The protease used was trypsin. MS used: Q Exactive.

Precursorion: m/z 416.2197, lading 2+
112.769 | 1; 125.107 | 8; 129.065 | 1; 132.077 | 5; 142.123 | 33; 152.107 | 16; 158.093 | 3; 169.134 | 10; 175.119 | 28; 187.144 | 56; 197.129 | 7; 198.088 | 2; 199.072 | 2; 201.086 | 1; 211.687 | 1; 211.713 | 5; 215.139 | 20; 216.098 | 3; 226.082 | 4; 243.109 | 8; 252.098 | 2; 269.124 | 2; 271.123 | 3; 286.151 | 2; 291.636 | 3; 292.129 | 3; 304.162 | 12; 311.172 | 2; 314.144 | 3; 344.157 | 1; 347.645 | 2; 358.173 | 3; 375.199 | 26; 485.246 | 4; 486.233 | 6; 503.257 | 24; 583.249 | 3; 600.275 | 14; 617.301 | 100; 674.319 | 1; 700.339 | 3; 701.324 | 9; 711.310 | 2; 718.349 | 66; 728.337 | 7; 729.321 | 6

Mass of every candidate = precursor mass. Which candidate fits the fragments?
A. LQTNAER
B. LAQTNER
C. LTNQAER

LTNQAER, candidate C.

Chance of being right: 0.99
Identified fragments:
158.09	y_1-NH3+
175.12	y_1+
187.14	a_2+
197.13	b_2-H2O+
198.09	int. TN-H2O
201.09	int. AE
215.14	b_2+
216.10	int. TN
243.11	int. NQ
286.15	y_2-H2O+
304.16	y_2+
311.17	b_3-H2O+
314.14	int. NQA
344.16	int. TNQ
358.17	y_3-NH3+
375.20	y_3+
485.25	y_4-H2O+
486.23	y_4-NH3+
503.26	y_4+
600.28	y_5-NH3+
617.30	y_5+
700.34	y_6-H2O+
701.32	y_6-NH3+
718.35	y_6+